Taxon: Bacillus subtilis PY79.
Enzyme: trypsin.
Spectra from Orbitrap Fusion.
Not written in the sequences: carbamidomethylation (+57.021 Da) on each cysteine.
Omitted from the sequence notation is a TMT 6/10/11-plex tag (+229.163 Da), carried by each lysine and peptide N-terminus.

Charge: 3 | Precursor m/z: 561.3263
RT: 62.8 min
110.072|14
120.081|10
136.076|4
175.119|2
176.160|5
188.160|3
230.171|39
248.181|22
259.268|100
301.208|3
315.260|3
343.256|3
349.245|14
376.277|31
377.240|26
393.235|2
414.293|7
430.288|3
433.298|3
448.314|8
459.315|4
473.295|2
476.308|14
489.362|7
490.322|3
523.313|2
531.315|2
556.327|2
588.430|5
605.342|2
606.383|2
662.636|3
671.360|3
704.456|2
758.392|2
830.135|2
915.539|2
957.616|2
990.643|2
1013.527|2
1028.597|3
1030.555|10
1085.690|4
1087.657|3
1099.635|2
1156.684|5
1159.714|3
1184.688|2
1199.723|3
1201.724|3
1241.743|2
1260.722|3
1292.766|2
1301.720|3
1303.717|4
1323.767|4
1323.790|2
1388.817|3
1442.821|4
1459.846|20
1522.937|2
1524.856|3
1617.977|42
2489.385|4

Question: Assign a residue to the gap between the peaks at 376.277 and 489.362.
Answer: The separation is 113.085, consistent with leucine or isoleucine (L/I) at residue mass 113.084.

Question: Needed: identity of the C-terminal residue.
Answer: Lysine, K.

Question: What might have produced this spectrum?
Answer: FM(+15.99)ALRDDVLK
Match confidence: 0.98
Could also be: n/a

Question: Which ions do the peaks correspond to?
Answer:
* 120.081 = F immonium
* 230.171 = cleaved tag
* 349.245 = a1
* 376.277 = y1
* 377.240 = b1
* 489.362 = y2
* 531.315 = b3-64
* 588.430 = y3
* 1030.555 = b7-64
* 1241.743 = y9-64

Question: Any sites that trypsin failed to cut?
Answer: 1, C-terminal to R5.

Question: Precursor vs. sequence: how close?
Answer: Calculation gives m/z 561.3286, hence an error of -4.0 ppm.

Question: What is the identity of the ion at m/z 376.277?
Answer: m/z 376.277 is labelled y1, which refers to the last residue (K), charge 1+.

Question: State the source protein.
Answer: Isoleucine--tRNA ligase (ileS, Q45477), residues 802 to 811.